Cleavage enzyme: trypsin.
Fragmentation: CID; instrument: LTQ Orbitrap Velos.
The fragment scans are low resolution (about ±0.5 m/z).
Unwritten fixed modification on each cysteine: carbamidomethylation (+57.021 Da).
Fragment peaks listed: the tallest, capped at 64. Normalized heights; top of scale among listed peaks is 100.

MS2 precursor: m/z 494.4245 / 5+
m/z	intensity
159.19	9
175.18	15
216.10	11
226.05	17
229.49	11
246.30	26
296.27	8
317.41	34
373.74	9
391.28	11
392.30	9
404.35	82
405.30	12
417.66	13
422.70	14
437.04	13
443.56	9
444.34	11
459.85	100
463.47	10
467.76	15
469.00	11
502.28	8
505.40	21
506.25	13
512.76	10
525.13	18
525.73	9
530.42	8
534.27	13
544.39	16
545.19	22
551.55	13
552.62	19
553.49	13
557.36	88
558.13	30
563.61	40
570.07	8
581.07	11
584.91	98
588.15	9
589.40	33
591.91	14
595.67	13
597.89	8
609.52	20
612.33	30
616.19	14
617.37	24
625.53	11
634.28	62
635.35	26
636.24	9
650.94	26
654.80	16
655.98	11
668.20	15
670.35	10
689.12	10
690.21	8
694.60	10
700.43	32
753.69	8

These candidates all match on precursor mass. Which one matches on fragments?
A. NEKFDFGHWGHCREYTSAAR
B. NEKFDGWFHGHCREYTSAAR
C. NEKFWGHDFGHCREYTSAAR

A = NEKFDFGHWGHCREYTSAAR.

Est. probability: 0.99
Identified fragments: {"Imm-W": 159.19, "y1": 175.18, "y2": 246.30, "y3": 317.41, "b6(2+)": 391.28, "y4": 404.35, "y4 13C": 405.30, "y5": 505.40, "y14(3+)": 563.61, "y15(3+)": 612.33, "b5": 634.28, "b5 13C": 635.35}